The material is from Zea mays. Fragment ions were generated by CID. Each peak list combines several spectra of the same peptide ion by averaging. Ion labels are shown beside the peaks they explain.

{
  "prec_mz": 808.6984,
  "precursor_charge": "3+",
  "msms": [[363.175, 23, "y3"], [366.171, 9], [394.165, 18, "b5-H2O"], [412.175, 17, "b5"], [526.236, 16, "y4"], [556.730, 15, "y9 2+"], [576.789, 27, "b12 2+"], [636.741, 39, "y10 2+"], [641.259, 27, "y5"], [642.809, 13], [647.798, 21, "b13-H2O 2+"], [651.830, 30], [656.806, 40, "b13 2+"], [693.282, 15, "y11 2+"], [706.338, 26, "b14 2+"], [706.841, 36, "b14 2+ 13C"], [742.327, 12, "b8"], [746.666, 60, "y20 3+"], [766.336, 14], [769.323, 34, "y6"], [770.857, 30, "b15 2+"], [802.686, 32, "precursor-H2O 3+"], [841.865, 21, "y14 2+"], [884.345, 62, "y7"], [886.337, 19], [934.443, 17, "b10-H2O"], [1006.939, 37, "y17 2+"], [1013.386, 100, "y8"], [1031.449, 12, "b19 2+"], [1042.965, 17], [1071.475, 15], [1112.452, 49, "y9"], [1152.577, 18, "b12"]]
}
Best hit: EGPGADSKPISLC[+57.0215]VEDQDYMGR, probability 0.99
Modified residues: carbamidomethylation on C13; Share of listed intensity explained: 87%; Order not fixed by the main ion series: E1-G2, P3-A5, D6-K8, P9-S11, M20-R22